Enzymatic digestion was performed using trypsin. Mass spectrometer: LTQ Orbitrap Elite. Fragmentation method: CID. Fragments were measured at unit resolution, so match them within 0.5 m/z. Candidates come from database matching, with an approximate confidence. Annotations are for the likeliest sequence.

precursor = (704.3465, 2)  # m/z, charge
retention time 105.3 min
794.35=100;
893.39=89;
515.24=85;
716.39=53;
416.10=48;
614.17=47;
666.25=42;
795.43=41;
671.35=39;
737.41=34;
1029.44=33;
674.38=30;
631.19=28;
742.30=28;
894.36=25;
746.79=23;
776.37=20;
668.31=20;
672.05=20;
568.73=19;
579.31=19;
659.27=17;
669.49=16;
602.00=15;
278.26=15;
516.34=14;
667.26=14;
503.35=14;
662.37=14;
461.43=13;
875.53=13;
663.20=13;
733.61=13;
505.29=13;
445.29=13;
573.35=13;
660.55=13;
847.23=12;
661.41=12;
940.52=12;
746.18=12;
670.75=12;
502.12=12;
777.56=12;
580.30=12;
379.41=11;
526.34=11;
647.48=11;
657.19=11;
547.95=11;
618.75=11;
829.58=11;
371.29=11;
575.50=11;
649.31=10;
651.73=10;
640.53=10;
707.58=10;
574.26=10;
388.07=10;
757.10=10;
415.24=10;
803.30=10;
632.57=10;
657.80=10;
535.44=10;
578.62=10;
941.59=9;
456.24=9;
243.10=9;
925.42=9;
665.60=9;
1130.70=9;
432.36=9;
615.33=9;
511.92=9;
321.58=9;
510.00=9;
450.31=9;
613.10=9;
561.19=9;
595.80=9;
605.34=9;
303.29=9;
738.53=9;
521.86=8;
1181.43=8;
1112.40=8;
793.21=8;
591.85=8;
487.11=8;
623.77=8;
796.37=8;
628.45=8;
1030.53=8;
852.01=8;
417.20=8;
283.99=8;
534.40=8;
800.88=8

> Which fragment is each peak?
278.26 y2
450.31 y4
579.31 y5
666.25 y6
737.41 y7
794.35 y8
893.39 y9
416.10 b3
515.24 b4
614.17 b5
671.35 b6
742.30 b7
1029.44 b10
776.37 y8-H2O
388.07 a3
487.11 a4
417.20 b3 13C
516.34 b4 13C
615.33 b5 13C
667.26 y6 13C
738.53 y7 13C
777.56 y8-H2O 13C
795.43 y8 13C
894.36 y9 13C
1030.53 b10 13C

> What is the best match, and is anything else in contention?
[Acetyl]-MELVVGASEATMK, 0.90; else [Acetyl]-MEIVVGASEATMK, 0.05
Mass alone cannot separate the I and L versions.